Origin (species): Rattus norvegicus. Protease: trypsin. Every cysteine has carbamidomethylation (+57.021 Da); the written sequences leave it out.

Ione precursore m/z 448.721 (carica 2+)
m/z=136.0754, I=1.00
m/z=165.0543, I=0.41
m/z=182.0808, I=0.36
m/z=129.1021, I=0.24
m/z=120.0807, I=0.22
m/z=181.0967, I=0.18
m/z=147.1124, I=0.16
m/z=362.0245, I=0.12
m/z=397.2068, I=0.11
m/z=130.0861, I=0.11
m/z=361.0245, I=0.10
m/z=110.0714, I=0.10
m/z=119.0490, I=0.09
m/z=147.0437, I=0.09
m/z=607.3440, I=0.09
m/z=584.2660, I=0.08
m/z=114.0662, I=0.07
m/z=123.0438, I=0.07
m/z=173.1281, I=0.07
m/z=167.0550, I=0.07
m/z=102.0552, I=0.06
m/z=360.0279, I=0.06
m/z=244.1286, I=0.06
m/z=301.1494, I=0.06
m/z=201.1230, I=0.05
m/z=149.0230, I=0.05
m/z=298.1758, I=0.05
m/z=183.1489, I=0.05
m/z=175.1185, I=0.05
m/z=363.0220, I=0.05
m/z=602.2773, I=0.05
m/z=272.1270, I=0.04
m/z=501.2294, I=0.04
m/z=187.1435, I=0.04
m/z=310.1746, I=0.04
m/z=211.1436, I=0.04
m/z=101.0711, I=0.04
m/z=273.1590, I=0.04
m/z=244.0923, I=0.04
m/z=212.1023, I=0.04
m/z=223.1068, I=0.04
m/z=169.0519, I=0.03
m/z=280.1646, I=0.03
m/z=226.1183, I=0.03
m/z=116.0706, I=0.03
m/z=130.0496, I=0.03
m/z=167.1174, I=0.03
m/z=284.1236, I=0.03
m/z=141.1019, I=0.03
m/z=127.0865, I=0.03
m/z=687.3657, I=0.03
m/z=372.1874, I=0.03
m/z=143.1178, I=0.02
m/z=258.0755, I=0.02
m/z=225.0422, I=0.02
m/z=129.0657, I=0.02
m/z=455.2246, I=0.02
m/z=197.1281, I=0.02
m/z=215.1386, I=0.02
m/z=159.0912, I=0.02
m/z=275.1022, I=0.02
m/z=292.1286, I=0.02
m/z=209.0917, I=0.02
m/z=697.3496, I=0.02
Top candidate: KDGAETLY [confident]
Modified residues: none | Molecular formula: C39H61N9O15 | Theoretical neutral mass: 895.4287 Da | Cleavages seen: 6 of 7 | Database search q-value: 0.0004 | Precursor neutral mass: 895.427 Da | Termini: one end was not made by the enzyme | Stretches of unproven order: K1-D2
Peak annotations:
m/z 102.0552: imm(E)
m/z 136.0754: imm(Y)
m/z 182.0808: y1
m/z 226.1183: b2-H2O
m/z 244.0923: int(DGA)
m/z 244.1286: b2
m/z 284.1236: b3-NH3
m/z 301.1494: b3
m/z 372.1874: b4
m/z 501.2294: b5
m/z 584.2660: b6-H2O
m/z 602.2773: b6
m/z 697.3496: b7-H2O